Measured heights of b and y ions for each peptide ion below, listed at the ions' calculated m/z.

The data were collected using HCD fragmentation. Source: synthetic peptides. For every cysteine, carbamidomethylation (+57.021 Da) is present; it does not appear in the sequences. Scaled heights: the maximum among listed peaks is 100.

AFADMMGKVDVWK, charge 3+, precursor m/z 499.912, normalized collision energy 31
147.1128  22% "y1"
219.1128  30% "b2"
290.1499  3% "b3"
333.1921  19% "y2"
387.7291  1% "y6²⁺"
405.1768  1% "b4"
416.2398  6% "y7²⁺"
432.2605  13% "y3"
476.2250  3% "b9²⁺"
481.7600  15% "y8²⁺"
547.2803  40% "y9²⁺"
547.2875  40% "y4"
604.7938  33% "y10²⁺"
640.3123  100% "y11²⁺"
646.3559  13% "y5"
713.8465  20% "y12²⁺"
774.4509  5% "y6"
831.4723  40% "y7"
962.5128  21% "y8"
1093.5533  4% "y9"
1208.5802  2% "y10"

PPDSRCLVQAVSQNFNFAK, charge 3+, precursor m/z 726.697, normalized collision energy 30
147.1128  20% "y1"
195.1128  3% "b2"
218.1499  25% "y2"
357.1554  3% "b6²⁺"
365.2183  23% "y3"
413.6974  23% "b7²⁺"
463.2317  34% "b8²⁺"
479.2613  22% "y4"
527.2609  78% "b9²⁺"
527.7695  30% "y9²⁺"
562.7795  88% "b10²⁺"
563.2880  48% "y10²⁺"
612.3137  45% "b11²⁺"
626.3297  13% "y5"
655.8297  11% "b12²⁺"
719.8590  5% "b13²⁺"
740.3726  27% "y6"
776.8805  28% "b14²⁺"
826.3876  11% "b7"
850.4147  18% "b15²⁺"
868.4312  16% "y7"
907.4362  22% "b16²⁺"
925.4560  18% "b8"
934.9754  35% "y16²⁺"
955.4632  91% "y8"
980.9703  4% "b17²⁺"
992.4889  17% "y17²⁺"
1041.0153  100% "y18²⁺"
1053.5146  8% "b9"
1054.5316  36% "y9"
1124.5518  14% "b10"
1125.5687  32% "y10"
1223.6201  15% "b11"
1253.6273  11% "y11"

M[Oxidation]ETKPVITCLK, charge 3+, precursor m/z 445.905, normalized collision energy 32
147.1128  14% "y1"
210.6174  1% "y3²⁺"
260.1969  19% "y2"
261.1412  3% "y4²⁺"
277.0853  7% "b2"
302.1440  2% "b5²⁺"
317.6833  3% "y5²⁺"
351.6782  1% "b6²⁺"
378.1329  4% "b3"
415.7439  12% "y7²⁺"
420.2275  27% "y3"
479.7914  3% "y8²⁺"
506.2279  2% "b4"
521.2752  100% "y4"
530.3152  1% "y9²⁺"
594.8365  1% "y10²⁺"
603.2807  2% "b5"
634.3593  58% "y5"
702.3491  6% "b6"
733.4277  11% "y6"
830.4804  31% "y7"

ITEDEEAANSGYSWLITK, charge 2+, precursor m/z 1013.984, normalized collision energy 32
147.1128  25% "y1"
215.1390  47% "b2"
248.1605  100% "y2"
344.1816  5% "b3"
361.2445  61% "y3"
459.2086  27% "b4"
474.3286  58% "y4"
588.2512  13% "b5"
660.4079  32% "y5"
717.2938  11% "b6"
720.3619  2% "y13²⁺"
747.4399  43% "y6"
788.3309  10% "b7"
859.3680  5% "b8"
910.5033  10% "y7"
957.4418  2% "y17²⁺"
967.5247  32% "y8"
973.4109  2% "b9"
1054.5568  41% "y9"
1060.4429  3% "b10"
1168.5997  51% "y10"
1239.6368  54% "y11"
1280.5277  1% "b12"
1310.6740  40% "y12"
1439.7166  21% "y13"
1568.7592  7% "y14"
1683.7860  7% "y15"
1812.8286  3% "y16"

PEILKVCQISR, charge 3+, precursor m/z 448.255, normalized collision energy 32
175.1190  19% "y1"
227.1026  49% "b2"
262.1510  17% "y2"
332.1658  4% "y5²⁺"
340.1867  20% "b3"
340.7207  1% "b6²⁺"
375.2350  17% "y3"
381.7000  1% "y6²⁺"
445.7475  56% "y7²⁺"
453.2708  6% "b4"
502.2895  43% "y8²⁺"
503.2936  25% "y4"
558.8315  24% "y9²⁺"
581.3657  1% "b5"
623.3528  35% "y10²⁺"
663.3243  91% "y5"
762.3927  100% "y6"
890.4877  52% "y7"
1003.5717  22% "y8"

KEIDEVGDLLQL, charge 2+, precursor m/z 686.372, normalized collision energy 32
132.1019  8% "y1"
258.1448  4% "b2"
260.1605  28% "y2"
357.6871  2% "b6²⁺"
371.2289  10% "b3"
373.2445  4% "y3"
386.1978  2% "b7²⁺"
443.7113  6% "b8²⁺"
486.2558  10% "b4"
500.2533  3% "b9²⁺"
615.2985  12% "b5"
620.8246  1% "b11²⁺"
714.3668  20% "b6"
771.3883  7% "b7"
886.4153  72% "b8"
999.4993  100% "b9"
1112.5834  49% "b10"
1240.6420  6% "b11"